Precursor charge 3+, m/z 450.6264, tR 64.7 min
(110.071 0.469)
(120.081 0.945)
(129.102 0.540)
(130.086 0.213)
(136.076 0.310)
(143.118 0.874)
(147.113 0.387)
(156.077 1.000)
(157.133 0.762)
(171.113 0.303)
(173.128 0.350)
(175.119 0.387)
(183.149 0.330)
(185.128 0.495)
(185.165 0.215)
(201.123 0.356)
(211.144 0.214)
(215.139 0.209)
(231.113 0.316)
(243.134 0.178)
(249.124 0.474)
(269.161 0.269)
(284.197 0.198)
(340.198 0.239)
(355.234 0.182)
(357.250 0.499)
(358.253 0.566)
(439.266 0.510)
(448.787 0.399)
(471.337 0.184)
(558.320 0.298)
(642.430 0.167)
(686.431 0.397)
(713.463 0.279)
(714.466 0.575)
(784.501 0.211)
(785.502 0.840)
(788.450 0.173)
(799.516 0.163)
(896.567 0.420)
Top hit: GLGIIPLGGLGVRK
Assignment confidence: 0.90
Modifications: none | Elemental formula: C62H112N18O15 | Measured neutral mass: 1348.857 Da | Order taken from the database: G1-L2, G3-I5, G8-R13
Annotation: [(129.102, "y1-H2O"), (130.086, "y1-NH3"), (143.118, "a2"), (147.113, "y1"), (171.113, "b2"), (448.787, "y9++"), (686.431, "y7"), (799.516, "y8"), (896.567, "y9")]

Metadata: The peptides result from digestion with trypsin. Spectra were acquired by HCD fragmentation; the instrument was Orbitrap Exploris 480.